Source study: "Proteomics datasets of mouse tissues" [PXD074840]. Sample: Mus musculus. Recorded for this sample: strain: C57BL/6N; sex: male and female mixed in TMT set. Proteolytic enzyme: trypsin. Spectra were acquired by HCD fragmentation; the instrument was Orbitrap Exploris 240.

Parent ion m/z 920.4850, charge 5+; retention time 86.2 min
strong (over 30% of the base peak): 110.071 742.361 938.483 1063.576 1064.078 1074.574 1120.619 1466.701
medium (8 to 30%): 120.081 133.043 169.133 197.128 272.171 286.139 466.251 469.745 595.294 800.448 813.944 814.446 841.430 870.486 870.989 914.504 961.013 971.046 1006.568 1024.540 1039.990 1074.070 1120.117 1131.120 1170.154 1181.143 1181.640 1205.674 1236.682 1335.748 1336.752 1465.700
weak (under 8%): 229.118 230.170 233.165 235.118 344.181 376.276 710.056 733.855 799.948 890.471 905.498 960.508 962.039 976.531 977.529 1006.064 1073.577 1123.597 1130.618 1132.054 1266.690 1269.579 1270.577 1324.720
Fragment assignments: 272.171 y_2 +PR; 466.251 y_4 +GH; 595.294 y_5 +E; 742.361 y_6 +F; 841.430 y_7 +V; 938.483 y_8 +P; 469.745 y_8(2+); 1269.579 y_12; 1465.700 y_14 +PV; 976.531 b_6; 1123.597 b_7 +F; 1236.682 b_8 +L; 1335.748 b_9 +V; 813.944 b_12(2+) +GPH; 870.486 b_13(2+) +I; 1006.064 b_16(2+) +SLA; 1063.576 b_17(2+) +D; 1120.117 b_18(2+) +L; 962.039 b_15-NH3(2+); 233.165 a_2; 169.133 internal PV-CO; 197.128 internal PV; 229.118 internal DL; 235.118 internal PH; 344.181 internal ITE; 110.071 immonium H; 120.081 immonium F; 133.043 immonium C(cam); 230.170 whole tag; 814.446 b_12(2+) 13C; 870.989 b_13(2+) 13C; 977.529 b_6 13C; 1006.568 b_16(2+) 13C; 1064.078 b_17(2+) 13C; 1120.619 b_18(2+) 13C; 1270.577 y_12 13C; 1336.752 b_9 13C; 1466.701 y_14 13C
Leading candidate: FLQDK[+229.1629]DFLVGPHISLADLVAITELMHPVGGGC[+57.0215]PVFEGHPR, 90%
Mods: a TMT 6/10/11-plex tag on K5 and carbamidomethylation on C32
Backbone bonds with an ion: 17 of 39
Source protein: Glutathione S-transferase theta-1 (Gstt1, Q64471)